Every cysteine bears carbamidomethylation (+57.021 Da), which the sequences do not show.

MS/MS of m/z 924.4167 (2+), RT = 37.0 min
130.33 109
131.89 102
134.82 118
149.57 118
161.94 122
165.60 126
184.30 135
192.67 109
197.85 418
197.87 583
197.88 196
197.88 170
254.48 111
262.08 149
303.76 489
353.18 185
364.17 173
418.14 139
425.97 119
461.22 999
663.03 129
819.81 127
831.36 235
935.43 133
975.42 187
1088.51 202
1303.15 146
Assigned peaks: 364.17 (y3 +CGK) | 461.22 (y4 +P) | 831.36 (y8) | 975.42 (y10 +GS) | 1088.51 (y11 +L) | 262.08 (b2 +TC) | 418.14 (int. CEQ)
What it could be:
  TCEQLQLGSPSGEPCGK, good
Modifications: only the fixed ones
Formula: C74H122N22O29S2
Error: -0.1 ppm
Bond coverage: 6 of 16
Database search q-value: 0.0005
Protein match: Integrin alpha-4 (ITGA4, A0A9L0S500)
Taxon: Equus caballus
Precursor neutral mass: 1846.819 Da
Stretches of unproven order: T1-C2, E3-Q6, G8-S9, P10-E13, C15-K17

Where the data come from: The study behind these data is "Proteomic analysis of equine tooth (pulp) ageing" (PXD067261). In terms of species, the sample is from Equus caballus. Sample conditions: material: dental pulp of cheek tooth; extract: guanidine hydrochloride extract. The digesting enzyme was trypsin. Instrument for these spectra: Q Exactive HF.